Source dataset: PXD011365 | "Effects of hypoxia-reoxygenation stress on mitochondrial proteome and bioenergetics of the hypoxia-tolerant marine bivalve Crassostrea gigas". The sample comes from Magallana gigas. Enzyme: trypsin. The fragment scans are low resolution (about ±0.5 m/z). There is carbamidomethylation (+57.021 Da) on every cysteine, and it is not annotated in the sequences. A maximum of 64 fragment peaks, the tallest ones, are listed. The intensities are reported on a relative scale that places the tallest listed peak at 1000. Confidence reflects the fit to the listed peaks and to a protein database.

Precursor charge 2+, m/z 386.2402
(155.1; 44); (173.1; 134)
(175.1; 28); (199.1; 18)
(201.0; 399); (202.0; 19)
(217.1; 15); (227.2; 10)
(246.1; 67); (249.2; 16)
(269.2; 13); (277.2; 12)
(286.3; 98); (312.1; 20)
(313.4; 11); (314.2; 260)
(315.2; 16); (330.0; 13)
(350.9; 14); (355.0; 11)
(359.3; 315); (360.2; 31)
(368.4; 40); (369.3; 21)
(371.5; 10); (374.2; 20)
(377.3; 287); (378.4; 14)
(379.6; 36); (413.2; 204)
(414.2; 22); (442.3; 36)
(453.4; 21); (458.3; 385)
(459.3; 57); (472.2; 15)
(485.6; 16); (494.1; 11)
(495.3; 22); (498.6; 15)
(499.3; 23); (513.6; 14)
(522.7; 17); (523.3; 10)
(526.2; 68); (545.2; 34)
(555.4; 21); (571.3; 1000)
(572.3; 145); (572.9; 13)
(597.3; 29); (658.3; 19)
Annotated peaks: y1 at 175.1, y2 at 246.1, y3 at 359.3, y4 at 458.3, y5 at 571.3, b2 at 201.0, b3 at 314.2, b4 at 413.2, b5 at 526.2, b6 at 597.3, a2 at 173.1, y5^2 or a3 at 286.3, precursor-H2O^2 at 377.3, y3+i at 360.2, b4+i at 414.2, y4+i at 459.3, y5+i at 572.3
Candidates:
* AELVIAR (near certain)
Mods: none
Bond coverage: 5 of 6
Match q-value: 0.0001